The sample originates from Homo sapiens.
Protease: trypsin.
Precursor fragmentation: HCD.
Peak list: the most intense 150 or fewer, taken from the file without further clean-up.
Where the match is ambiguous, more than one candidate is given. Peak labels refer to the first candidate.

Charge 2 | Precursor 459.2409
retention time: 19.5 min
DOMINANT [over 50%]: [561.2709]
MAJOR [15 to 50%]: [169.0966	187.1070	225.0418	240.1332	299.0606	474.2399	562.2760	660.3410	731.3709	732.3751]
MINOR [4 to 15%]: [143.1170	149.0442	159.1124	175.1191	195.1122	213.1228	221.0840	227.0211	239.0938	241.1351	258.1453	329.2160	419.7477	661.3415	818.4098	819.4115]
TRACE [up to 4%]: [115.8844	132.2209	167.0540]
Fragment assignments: a2 = 159.1124; b2-18 = 169.0966; y1 = 175.1191; b2 = 187.1070; b3-18 = 240.1332; b3-18 isotope = 241.1351; b3 = 258.1453; y4 = 474.2399; y5 = 561.2709; y5 isotope = 562.2760; y6 = 660.3410; y6 isotope = 661.3415; y7 = 731.3709; y7 isotope = 732.3751; y8 = 818.4098; y8 isotope = 819.4115
Call: VSAVSGNQR [0.99]
Modified residues: none
Monoisotopic mass: 916.4726 Da
Precursor mass error: -5.9 ppm
Share of listed intensity explained: 80%
Backbone bonds with an ion: 6 of 8
Protein's organism: Homo sapiens
Order not shown by the fragments: G6-Q8